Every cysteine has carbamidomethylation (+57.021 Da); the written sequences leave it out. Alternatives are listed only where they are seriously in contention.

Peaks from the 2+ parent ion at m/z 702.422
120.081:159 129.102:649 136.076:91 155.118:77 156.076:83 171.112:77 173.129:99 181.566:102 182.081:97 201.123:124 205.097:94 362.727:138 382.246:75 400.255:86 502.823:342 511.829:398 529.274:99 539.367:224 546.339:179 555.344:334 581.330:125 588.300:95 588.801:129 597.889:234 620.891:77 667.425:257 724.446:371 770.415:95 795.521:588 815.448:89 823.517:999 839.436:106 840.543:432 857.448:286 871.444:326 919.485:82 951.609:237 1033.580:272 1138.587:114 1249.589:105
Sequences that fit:
1. RVVAIQGVKASLY | 0.75
2. RVVAIQGVKTGLY | 0.25
Measured neutral mass: 1402.829 Da
Ion assignments (top candidate):
823.517 → b8
795.521 → a8
511.829 → b10 2+
724.446 → b7
502.823 → b10-H2O 2+
555.344 → b11 2+
667.425 → b6
951.609 → b9
539.367 → b5
546.339 → b11-H2O 2+
362.727 → b7 2+
581.330 → y5
201.123 → internal-SL
173.129 → internal-SL-CO
182.081 → y1
136.076 → Y immonium
400.255 → internal-KASL
171.112 → internal-VA

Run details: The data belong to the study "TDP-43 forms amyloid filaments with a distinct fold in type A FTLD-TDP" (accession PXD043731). This sample is of Homo sapiens origin. The digestion used chymotrypsin. Fragmentation by HCD; spectra measured on Orbitrap Eclipse.